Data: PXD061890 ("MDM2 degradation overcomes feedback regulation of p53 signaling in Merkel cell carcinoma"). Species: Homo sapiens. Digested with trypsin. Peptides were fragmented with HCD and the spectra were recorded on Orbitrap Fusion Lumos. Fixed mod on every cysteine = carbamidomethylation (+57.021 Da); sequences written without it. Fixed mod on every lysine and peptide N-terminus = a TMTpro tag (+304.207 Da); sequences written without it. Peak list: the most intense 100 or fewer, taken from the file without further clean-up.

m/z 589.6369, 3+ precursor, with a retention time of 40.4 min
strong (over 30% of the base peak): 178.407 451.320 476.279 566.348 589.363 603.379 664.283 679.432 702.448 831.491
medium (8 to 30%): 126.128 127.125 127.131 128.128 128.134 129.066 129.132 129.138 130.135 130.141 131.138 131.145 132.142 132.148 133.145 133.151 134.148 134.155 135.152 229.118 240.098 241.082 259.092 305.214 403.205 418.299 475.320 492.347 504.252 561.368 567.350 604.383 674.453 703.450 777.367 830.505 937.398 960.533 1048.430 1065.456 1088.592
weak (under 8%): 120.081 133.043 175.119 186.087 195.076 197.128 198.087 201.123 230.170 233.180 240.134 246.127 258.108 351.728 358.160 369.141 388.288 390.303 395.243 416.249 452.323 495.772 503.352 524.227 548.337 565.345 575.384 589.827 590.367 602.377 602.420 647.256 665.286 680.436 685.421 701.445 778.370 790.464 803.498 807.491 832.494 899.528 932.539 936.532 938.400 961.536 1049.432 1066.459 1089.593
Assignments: 175.119 y(1), 403.205 y(4), 504.252 y(5), 664.283 y(6), 777.367 y(7), 937.398 y(8), 1065.456 y(9), 476.279 b(2), 702.448 b(4), 830.505 b(5), 647.256 y(6)-NH3, 1048.430 y(9)-NH3, 524.227 y(9)-H2O++, 685.421 b(4)-NH3, 561.368 a(3), 674.453 a(4), 133.043 immonium C(cam), 305.214 intact tag, 126.128 reporter, 127.125 reporter, 127.131 reporter, 128.128 reporter, 128.134 reporter, 129.132 reporter, 129.138 reporter, 130.135 reporter, 130.141 reporter, 131.138 reporter, 131.145 reporter, 132.142 reporter, 132.148 reporter, 133.145 reporter, 133.151 reporter, 134.148 reporter, 134.155 reporter, 135.152 reporter, 665.286 y(6) isotope, 703.450 b(4) isotope, 778.370 y(7) isotope, 938.400 y(8) isotope, 1049.432 y(9)-NH3 isotope, 1066.459 y(9) isotope
What it could be:
1) GNLLQCICTGNGR	firm, 99%
PTMs: only the fixed ones
Elemental formula: C65[13C]7H124N22[15N]2O23S2
Calculated mass: 1765.8888 Da
Intensity explained: 42%
Source protein: Fibronectin (FN1, P02751)
Taxon: Homo sapiens
Residues whose order the peaks leave open: G1-N2, G10-G12
Probable second peptide in the scan: IGQVEEQIDK/3 at m/z 589.68, with 451.320 y(1), 475.320 b(2), 566.348 y(2), 603.379 b(3), 679.432 y(3), 807.491 y(4), 831.491 b(5), 936.532 y(5), 960.533 b(6), 1088.592 b(7)